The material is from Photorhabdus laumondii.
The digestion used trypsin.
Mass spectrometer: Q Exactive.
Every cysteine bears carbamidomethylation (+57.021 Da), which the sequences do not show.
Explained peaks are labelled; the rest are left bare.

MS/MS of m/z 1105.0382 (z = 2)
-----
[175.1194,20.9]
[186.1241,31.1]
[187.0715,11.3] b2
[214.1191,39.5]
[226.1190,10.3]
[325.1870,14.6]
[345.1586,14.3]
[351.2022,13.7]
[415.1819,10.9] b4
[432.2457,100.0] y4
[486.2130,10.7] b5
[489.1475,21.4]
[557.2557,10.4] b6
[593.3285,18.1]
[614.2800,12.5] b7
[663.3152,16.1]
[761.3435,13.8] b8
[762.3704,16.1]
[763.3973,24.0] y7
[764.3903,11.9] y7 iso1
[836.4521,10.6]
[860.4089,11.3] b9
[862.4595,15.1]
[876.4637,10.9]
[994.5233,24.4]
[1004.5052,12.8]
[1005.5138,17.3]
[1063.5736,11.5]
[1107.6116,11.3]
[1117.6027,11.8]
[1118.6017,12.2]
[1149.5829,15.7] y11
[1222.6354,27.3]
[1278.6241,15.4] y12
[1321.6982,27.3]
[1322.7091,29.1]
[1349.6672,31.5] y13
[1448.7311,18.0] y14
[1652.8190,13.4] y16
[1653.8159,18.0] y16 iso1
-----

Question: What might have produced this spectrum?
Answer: DALDAAGFVAESAEVSMIPSTK (0.99)

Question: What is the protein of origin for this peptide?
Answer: Probable transcriptional regulatory protein plu2109 (plu2109, Q7N550), residues 185 to 206.

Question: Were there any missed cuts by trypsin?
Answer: Missed sites: 0.